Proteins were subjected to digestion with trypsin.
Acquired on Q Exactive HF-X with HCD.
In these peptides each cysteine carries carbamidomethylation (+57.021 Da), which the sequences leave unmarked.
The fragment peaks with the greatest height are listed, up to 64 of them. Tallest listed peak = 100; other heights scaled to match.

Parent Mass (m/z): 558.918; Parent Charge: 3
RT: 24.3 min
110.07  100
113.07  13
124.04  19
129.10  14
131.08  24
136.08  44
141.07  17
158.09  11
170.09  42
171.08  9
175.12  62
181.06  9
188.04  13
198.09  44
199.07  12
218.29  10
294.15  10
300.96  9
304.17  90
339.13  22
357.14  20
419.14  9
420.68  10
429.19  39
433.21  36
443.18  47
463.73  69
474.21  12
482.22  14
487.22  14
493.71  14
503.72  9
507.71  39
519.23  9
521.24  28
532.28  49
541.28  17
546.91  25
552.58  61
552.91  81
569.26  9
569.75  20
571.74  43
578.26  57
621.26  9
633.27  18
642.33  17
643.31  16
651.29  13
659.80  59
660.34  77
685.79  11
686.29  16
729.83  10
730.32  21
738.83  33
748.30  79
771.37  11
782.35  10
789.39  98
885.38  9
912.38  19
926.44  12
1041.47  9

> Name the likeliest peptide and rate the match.
(pyro)-QSGTYNDHEQVEER
Confidence: 90%
Competing matches: -

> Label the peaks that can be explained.
175.12 y1; 304.17 y2; 433.21 y3; 532.28 y4; 660.34 y5; 789.39 y6; 926.44 y7; 463.73 y7++; 1041.47 y8; 521.24 y8++; 578.26 y9++; 659.80 y10++; 738.83 y12++; 782.35 y13++; 199.07 b2; 357.14 b4; 158.09 y1-NH3; 642.33 y5-H2O; 643.31 y5-NH3; 771.37 y6-H2O; 569.26 y9-H2O++; 569.75 y9-NH3++; 651.29 y10-NH3++; 729.83 y12-H2O++; 730.32 y12-NH3++; 181.06 b2-H2O; 339.13 b4-H2O; 171.08 a2; 552.91 precursor-H2O+++; 110.07 immonium H; 136.08 immonium Y

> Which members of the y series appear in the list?
y1, y2, y3, y4, y5, y6, y7, y8, y9, y10, y12 and y13.

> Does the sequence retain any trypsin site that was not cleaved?
None were missed.

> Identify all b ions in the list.
b2 and b4.